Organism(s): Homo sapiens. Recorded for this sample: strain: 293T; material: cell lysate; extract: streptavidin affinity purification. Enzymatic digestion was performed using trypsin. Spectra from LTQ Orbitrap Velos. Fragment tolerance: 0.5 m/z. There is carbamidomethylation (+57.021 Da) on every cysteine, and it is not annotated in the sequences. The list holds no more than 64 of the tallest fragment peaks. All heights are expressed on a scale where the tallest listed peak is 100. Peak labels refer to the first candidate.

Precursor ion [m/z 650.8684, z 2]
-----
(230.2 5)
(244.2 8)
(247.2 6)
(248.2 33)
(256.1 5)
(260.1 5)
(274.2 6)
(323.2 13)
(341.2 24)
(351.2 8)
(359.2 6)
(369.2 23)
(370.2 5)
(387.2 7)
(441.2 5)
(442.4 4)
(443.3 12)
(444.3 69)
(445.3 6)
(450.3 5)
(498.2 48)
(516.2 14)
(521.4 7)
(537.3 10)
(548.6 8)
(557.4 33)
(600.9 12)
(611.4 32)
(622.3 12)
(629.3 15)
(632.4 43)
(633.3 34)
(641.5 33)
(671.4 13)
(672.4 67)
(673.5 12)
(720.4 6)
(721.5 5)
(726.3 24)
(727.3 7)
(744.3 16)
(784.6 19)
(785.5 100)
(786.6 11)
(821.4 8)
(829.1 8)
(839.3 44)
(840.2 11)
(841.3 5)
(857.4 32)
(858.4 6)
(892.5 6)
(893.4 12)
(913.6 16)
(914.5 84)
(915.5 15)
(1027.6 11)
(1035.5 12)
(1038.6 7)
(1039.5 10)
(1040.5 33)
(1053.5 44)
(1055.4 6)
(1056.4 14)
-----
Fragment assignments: y7 = 785.5, y8 = 914.5, y4 = 444.3, y6 = 672.4, b5-H2O = 498.2, b10 = 1053.5, y5 = 557.4, y2 = 248.2, b8 = 857.4, b7-H2O = 726.3, b4-H2O = 369.2, b7 = 744.3, b6 = 629.3, y8 isotope = 915.5, b5 = 516.2, b10-H2O = 1035.5, y6 isotope = 673.5, y7 isotope = 786.6, y9 = 1027.6, b4 = 387.2, y4 isotope = 445.3, b3 = 274.2, b8 isotope = 858.4, a4 = 359.2, b3-H2O = 256.1, y2-H2O = 230.2
First choice: EGSIEIDIPVPK[+4.0251], 0.99
Theoretical neutral mass: 1299.7224 Da
Taxon: Homo sapiens
Neutral mass: 1299.722 Da